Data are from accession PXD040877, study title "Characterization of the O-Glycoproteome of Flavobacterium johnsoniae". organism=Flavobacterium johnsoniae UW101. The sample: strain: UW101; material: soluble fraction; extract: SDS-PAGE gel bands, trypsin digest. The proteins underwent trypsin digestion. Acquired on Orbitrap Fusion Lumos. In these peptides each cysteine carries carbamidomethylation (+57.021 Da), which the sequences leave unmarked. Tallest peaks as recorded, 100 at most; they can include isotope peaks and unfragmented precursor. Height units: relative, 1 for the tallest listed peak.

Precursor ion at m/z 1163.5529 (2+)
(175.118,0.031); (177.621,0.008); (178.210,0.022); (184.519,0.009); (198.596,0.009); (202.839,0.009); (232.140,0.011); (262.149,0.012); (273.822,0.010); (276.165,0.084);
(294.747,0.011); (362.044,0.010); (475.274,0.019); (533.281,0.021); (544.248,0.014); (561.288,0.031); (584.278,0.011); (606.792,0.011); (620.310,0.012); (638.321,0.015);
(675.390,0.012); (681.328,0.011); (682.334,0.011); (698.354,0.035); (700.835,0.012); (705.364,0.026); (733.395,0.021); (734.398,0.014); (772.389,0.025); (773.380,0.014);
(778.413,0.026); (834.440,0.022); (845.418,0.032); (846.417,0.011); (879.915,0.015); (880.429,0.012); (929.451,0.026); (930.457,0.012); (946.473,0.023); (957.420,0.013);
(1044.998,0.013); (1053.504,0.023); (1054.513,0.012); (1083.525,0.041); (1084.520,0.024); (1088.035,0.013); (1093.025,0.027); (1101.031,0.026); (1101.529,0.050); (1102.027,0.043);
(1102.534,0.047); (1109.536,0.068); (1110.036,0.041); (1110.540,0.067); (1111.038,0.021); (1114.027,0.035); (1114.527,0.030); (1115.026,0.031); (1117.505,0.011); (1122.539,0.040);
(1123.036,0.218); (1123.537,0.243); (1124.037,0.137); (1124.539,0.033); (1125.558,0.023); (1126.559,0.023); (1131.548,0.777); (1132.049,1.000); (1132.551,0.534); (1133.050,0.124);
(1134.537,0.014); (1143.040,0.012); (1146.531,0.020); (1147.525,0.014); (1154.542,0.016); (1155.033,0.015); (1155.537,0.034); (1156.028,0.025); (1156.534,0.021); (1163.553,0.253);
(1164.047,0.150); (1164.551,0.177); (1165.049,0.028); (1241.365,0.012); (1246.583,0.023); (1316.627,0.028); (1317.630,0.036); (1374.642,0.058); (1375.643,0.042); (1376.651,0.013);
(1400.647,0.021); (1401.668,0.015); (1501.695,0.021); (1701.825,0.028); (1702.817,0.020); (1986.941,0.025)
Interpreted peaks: y1 (175.12), y2 (276.17), y5 (561.29), y6 (698.35), y7 (845.42), y8 (946.47), y9 (1083.53), y10 (1246.58), y11 (1317.63), y6-NH3 (681.33), y8-NH3 (929.45), y15-CH4SO (1701.83), b4-NH3 (544.25), b11-CH4SO (1316.63), b17-CH4SO (1986.94), precursor-CH4SO(2+) (1131.55), precursor-H2O(2+) (1154.54), precursor(2+) (1163.55), y7 M+1 (846.42), y8-NH3 M+1 (930.46), y9 M+1 (1084.52), precursor-CH4SO(2+) M+1 (1132.05), precursor-CH4SO(2+) M+2 (1132.55), precursor-CH4SO(2+) M+3 (1133.05), precursor(2+) M+1 (1164.05), precursor(2+) M+2 (1164.55), precursor(2+) M+3 (1165.05), y15-CH4SO M+1 (1702.82)
Rank 1: RFQESITM[Oxidation]AYHTFHGVETR
P(correct): 0.99
Chemical formula: C102H152N30O31S; Calculated monoisotopic mass: 2325.0960 Da; Error: -2.1 ppm; Share of listed intensity explained: 64%; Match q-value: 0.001